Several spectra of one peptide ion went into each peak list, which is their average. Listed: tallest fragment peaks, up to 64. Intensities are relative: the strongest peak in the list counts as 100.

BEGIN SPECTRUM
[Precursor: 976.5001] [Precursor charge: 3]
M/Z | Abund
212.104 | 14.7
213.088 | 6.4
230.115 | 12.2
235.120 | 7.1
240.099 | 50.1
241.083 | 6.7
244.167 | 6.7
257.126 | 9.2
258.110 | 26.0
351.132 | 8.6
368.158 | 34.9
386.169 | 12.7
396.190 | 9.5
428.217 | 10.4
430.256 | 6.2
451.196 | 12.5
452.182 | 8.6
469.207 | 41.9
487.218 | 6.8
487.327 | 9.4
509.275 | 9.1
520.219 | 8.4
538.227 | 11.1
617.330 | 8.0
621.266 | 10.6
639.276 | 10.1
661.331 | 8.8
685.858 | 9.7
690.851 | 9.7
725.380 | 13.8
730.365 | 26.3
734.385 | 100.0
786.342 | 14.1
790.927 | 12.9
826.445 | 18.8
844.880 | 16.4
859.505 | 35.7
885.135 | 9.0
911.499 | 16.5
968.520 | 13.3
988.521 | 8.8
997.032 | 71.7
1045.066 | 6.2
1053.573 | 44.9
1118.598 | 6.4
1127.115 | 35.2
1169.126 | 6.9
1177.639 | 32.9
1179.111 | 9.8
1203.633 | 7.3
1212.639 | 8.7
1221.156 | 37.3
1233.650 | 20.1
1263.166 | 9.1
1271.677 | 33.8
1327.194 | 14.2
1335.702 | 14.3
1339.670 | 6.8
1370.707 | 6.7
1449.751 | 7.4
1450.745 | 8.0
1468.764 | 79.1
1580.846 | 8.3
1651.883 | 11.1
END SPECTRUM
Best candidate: EQQTSTFLGNGIAIPHGTTDTRDQVLK (confidence 0.99)
Mods: none | Formula: C125H203N37O44 | Matched intensity: 73% | Backbone bonds with an ion: 16 of 26 | Protein: Multiphosphoryl transfer protein (fruB, P69811) | Location: 47-73 | Species: Escherichia coli | Stretches of unproven order: E1-Q2, G11-I12, G17-D20, T21-D23, Q24-K27
Fragment annotation: 230.115 = a2, 235.120 = int(PH), 240.099 = b2-H2O, 241.083 = b2-NH3, 244.167 = y4^2, 257.126 = int(QQ), 258.110 = b2, 368.158 = b3-H2O, 386.169 = b3, 430.256 = y7^2, 469.207 = b4-H2O, 487.218 = b4, 487.327 = y4, 617.330 = y11^2, 685.858 = y12^2, 725.380 = y13-H2O^2, 734.385 = y13^2, 790.927 = y14^2, 826.445 = y15^2, 859.505 = y7, 911.499 = y17^2, 968.520 = y18^2, 988.521 = y19-NH3^2, 997.032 = y19^2, 1045.066 = y20-NH3^2, 1053.573 = y20^2, 1118.598 = y21-NH3^2, 1127.115 = y21^2, 1169.126 = y22-NH3^2, 1177.639 = y22^2, 1212.639 = y23-NH3^2, 1221.156 = y23^2, 1233.650 = y11, 1263.166 = y24-NH3^2, 1271.677 = y24^2, 1327.194 = y25-NH3^2, 1335.702 = y25^2, 1370.707 = y12, 1449.751 = y13-H2O, 1450.745 = y13-NH3, 1580.846 = y14, 1651.883 = y15

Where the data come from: Source species: Escherichia coli. The data were collected using HCD fragmentation.